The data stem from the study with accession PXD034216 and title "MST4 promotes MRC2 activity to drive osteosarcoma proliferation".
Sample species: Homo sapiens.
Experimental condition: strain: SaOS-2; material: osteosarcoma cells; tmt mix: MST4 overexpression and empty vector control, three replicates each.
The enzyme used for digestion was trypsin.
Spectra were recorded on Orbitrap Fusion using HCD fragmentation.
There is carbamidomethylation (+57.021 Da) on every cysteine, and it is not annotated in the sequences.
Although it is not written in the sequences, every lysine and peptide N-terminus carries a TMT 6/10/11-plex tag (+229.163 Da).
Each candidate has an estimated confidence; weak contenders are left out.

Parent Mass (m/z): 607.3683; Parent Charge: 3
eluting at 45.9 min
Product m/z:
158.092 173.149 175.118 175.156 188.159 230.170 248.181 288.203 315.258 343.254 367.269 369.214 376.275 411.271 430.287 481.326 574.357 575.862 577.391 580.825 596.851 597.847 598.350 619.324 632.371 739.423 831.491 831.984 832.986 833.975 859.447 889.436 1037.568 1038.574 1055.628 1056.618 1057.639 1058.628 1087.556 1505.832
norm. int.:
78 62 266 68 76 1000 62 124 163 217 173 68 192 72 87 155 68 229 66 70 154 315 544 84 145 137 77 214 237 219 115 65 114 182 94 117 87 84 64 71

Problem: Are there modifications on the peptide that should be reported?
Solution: None to report.

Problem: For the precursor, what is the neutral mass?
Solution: By the relation M = (m/z − 1.00728) × 3, M is 1819.083 Da.

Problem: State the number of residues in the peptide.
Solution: The peptide is 10 residues long.

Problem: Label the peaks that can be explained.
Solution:
376.275 y1 +K
367.269 y2^2 +K
481.326 y4^2 +LD
739.423 y9^2
343.254 b1 +I
430.287 b2 +S
859.447 b6
1087.556 b8 +LD
598.350 b3-H2O
315.258 a1
230.170 cleaved tag

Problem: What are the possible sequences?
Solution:
1. ISWAGDLDKK | 99%

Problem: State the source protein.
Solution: Myelin protein zero-like protein 1 (MPZL1, O95297), residues 107 to 116.

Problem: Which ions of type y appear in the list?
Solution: y1, y2, y4 and y9.

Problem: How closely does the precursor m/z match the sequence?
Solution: The calculated value is m/z 607.3677, and the resulting error is +1.0 ppm.